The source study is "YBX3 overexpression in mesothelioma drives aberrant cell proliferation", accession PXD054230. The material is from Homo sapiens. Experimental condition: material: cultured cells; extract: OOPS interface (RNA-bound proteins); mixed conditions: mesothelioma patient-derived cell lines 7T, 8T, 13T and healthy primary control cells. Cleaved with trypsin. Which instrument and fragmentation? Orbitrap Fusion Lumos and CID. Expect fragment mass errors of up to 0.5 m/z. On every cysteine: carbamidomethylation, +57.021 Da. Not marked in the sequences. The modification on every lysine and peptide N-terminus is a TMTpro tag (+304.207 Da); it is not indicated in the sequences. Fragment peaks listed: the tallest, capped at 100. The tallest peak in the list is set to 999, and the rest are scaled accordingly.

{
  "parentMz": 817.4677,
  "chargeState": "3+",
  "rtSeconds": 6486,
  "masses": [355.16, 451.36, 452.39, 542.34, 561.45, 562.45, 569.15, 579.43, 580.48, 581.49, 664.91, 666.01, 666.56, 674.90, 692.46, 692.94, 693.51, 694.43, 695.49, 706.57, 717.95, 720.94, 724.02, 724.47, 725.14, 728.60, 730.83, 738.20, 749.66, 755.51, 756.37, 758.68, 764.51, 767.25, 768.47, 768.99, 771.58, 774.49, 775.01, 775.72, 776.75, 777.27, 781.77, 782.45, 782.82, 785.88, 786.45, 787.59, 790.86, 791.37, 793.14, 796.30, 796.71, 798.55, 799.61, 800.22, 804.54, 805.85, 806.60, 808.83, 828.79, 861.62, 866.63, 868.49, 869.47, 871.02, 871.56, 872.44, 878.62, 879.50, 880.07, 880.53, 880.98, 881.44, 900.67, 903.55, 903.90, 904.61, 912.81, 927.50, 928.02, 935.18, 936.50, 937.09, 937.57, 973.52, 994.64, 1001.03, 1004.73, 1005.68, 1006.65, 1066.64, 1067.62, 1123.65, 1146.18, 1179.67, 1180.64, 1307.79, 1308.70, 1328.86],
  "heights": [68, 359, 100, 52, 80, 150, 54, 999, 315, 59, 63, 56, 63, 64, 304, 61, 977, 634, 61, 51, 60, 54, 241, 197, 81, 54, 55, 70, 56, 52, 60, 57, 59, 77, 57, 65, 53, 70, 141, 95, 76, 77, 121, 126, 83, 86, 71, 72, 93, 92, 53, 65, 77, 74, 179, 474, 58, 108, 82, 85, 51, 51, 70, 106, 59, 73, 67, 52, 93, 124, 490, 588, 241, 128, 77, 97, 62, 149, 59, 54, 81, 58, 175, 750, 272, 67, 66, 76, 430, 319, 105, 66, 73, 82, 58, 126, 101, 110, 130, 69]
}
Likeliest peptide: FAGIPLTPQVEDWIQK (prob. 99%)
Modifications: only the fixed ones
Chemical formula: C103[13C]14H182N22[15N]4O30
Calculated mass: 2449.3866 Da
Intensity explained: 32%
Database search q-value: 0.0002
Protein: Carbohydrate sulfotransferase 3 (CHST3, Q7LGC8)
Species: Homo sapiens
Assignments: 579.43 y(2); 693.51 b(4); 1004.73 b(7); 451.36 y(1); 1005.68 b(7) isotope; 692.46 y(3); 724.02 y(9) 2+; 936.50 b(14) 2+ or y(13) 2+; 562.45 y(2)-NH3 or b(3)-H2O; 879.50 y(12) 2+; 903.55 b(6); 878.62 y(4); 561.45 y(2)-H2O; 774.49 y(10) 2+; 1328.86 b(10); 664.91 b(10) 2+